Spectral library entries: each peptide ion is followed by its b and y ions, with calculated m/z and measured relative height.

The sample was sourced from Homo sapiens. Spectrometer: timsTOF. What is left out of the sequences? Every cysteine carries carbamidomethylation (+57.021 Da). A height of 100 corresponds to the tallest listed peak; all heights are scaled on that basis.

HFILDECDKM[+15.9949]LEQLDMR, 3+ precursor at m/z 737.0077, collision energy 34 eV
mz 285.135 intens 48 = b2, mz 306.159 intens 64 = y2, mz 398.219 intens 55 = b3, mz 526.249 intens 57 = y8(2+), mz 534.270 intens 65 = y4, mz 579.766 intens 43 = b9(2+), mz 590.297 intens 55 = y9(2+), mz 626.330 intens 39 = b5, mz 653.284 intens 75 = b10(2+), mz 662.329 intens 8 = y5,
mz 755.372 intens 43 = b6, mz 791.372 intens 81 = y6, mz 792.347 intens 40 = y12(2+), mz 904.456 intens 31 = y7, mz 906.402 intens 100 = y14(2+), mz 915.403 intens 30 = b7, mz 952.432 intens 57 = b15(2+), mz 962.944 intens 95 = y15(2+), mz 1036.479 intens 49 = y16(2+), mz 1051.491 intens 8 = y8

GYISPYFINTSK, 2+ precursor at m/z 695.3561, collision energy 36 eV
mz 221.092 intens 13 = b2, mz 234.145 intens 8 = y2, mz 334.176 intens 25 = b3, mz 335.193 intens 10 = y3, mz 421.208 intens 38 = b4, mz 449.235 intens 40 = y4, mz 518.261 intens 5 = b5, mz 562.320 intens 36 = y5, mz 681.324 intens 4 = b6, mz 709.388 intens 51 = y6,
mz 828.393 intens 5 = b7, mz 872.451 intens 39 = y7, mz 941.477 intens 4 = b8, mz 969.504 intens 100 = y8, mz 1056.536 intens 57 = y9, mz 1169.620 intens 6 = y10, mz 1243.599 intens 2 = b11

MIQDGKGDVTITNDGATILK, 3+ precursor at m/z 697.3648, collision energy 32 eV
mz 245.132 intens 34 = b2, mz 260.197 intens 26 = y2, mz 373.190 intens 18 = b3, mz 373.281 intens 31 = y3, mz 423.195 intens 41 = b8(2+), mz 466.756 intens 35 = y9(2+), mz 472.729 intens 46 = b9(2+), mz 474.329 intens 19 = y4, mz 488.217 intens 9 = b4, mz 523.253 intens 82 = b10(2+),
mz 545.239 intens 9 = b5, mz 545.366 intens 13 = y5, mz 573.822 intens 9 = y11(2+), mz 579.795 intens 34 = b11(2+), mz 602.387 intens 62 = y6, mz 630.319 intens 26 = b12(2+), mz 673.334 intens 18 = b6, mz 687.340 intens 20 = b13(2+), mz 717.414 intens 34 = y7, mz 730.355 intens 22 = b7,
mz 744.854 intens 15 = b14(2+), mz 773.364 intens 40 = b15(2+), mz 831.457 intens 72 = y8, mz 845.382 intens 17 = b8, mz 859.452 intens 61 = y17(2+), mz 915.949 intens 28 = b18(2+), mz 923.481 intens 89 = y18(2+), mz 932.505 intens 100 = y9, mz 944.451 intens 16 = b9, mz 972.491 intens 26 = b19(2+),
mz 980.023 intens 57 = y19(2+), mz 1045.498 intens 32 = b10, mz 1045.589 intens 18 = y10, mz 1146.636 intens 9 = y11, mz 1158.582 intens 17 = b11, mz 1245.705 intens 21 = y12, mz 1545.721 intens 22 = b15

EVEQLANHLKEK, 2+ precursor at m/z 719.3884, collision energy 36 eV
mz 404.250 intens 75 = y3, mz 517.334 intens 100 = y4, mz 654.393 intens 62 = y5, mz 784.384 intens 42 = b7, mz 921.442 intens 20 = b8, mz 1034.526 intens 32 = b9

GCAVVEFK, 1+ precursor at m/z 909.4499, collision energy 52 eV
mz 289.096 intens 86 = b3, mz 294.181 intens 23 = y2, mz 388.165 intens 93 = b4, mz 423.224 intens 37 = y3, mz 487.233 intens 64 = b5, mz 522.292 intens 100 = y4, mz 616.276 intens 97 = b6, mz 621.361 intens 87 = y5, mz 692.398 intens 37 = y6, mz 763.344 intens 25 = b7

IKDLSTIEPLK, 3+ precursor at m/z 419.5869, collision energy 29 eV
mz 242.186 intens 39 = b2, mz 260.197 intens 63 = y2, mz 357.213 intens 100 = b3, mz 357.250 intens 49 = y3, mz 470.297 intens 77 = b4, mz 486.292 intens 36 = y4, mz 557.329 intens 69 = b5, mz 599.376 intens 48 = y5, mz 658.377 intens 70 = b6, mz 700.424 intens 42 = y6,
mz 787.456 intens 32 = y7

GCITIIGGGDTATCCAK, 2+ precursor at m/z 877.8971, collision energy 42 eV
mz 218.059 intens 9 = b2, mz 218.150 intens 6 = y2, mz 331.143 intens 24 = b3, mz 378.181 intens 5 = y3, mz 432.191 intens 70 = b4, mz 538.211 intens 19 = y4, mz 545.275 intens 74 = b5, mz 639.259 intens 25 = y5, mz 658.359 intens 29 = b6, mz 710.296 intens 11 = y6,
mz 715.381 intens 9 = b7, mz 772.402 intens 4 = b8, mz 811.344 intens 14 = y7, mz 829.424 intens 4 = b9, mz 926.371 intens 18 = y8, mz 944.451 intens 2 = b10, mz 983.392 intens 15 = y9, mz 1040.414 intens 31 = y10, mz 1045.498 intens 6 = b11, mz 1097.435 intens 100 = y11,
mz 1116.535 intens 5 = b12, mz 1210.519 intens 50 = y12, mz 1217.583 intens 3 = b13, mz 1323.603 intens 7 = y13, mz 1377.614 intens 2 = b14, mz 1424.651 intens 9 = y14, mz 1537.735 intens 3 = y15

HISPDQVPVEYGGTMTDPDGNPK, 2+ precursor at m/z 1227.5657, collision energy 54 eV
mz 244.166 intens 89 = y2, mz 338.182 intens 100 = b3, mz 415.230 intens 72 = y4, mz 550.262 intens 44 = b5, mz 627.310 intens 55 = y6, mz 777.389 intens 65 = b7, mz 843.384 intens 58 = y8

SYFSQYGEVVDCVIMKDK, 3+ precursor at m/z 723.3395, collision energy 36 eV
mz 390.235 intens 68 = y3, mz 398.171 intens 89 = b3, mz 485.203 intens 53 = b4, mz 521.275 intens 86 = y4, mz 634.359 intens 52 = y5, mz 696.847 intens 46 = y12(2+), mz 733.428 intens 53 = y6, mz 778.378 intens 76 = y13(2+), mz 842.408 intens 46 = y14(2+), mz 885.924 intens 65 = y15(2+),
mz 893.458 intens 75 = y7, mz 953.939 intens 64 = b16(2+), mz 959.458 intens 100 = y16(2+), mz 962.389 intens 74 = b8, mz 1008.485 intens 62 = y8, mz 1011.453 intens 10 = b17(2+), mz 1040.990 intens 46 = y17(2+), mz 1061.457 intens 51 = b9, mz 1107.554 intens 44 = y9, mz 1335.665 intens 20 = y11,
mz 1555.750 intens 40 = y13

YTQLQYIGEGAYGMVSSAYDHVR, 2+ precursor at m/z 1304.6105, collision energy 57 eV
mz 393.177 intens 48 = b3, mz 411.246 intens 70 = y3, mz 506.261 intens 48 = b4, mz 634.320 intens 43 = b5, mz 689.337 intens 48 = y5, mz 797.383 intens 16 = b6, mz 910.467 intens 41 = b7, mz 934.438 intens 54 = y8, mz 1096.531 intens 100 = b9, mz 1221.568 intens 28 = y11,
mz 1224.589 intens 41 = b11

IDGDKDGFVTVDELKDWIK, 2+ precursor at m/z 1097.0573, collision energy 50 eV
mz 401.167 intens 60 = b4, mz 529.262 intens 40 = b5, mz 561.303 intens 63 = y4, mz 644.289 intens 67 = b6, mz 689.398 intens 100 = y5, mz 802.482 intens 30 = y6, mz 931.525 intens 44 = y7, mz 947.447 intens 21 = b9, mz 1046.552 intens 9 = y8, mz 1246.668 intens 15 = y10,
mz 1345.736 intens 27 = y11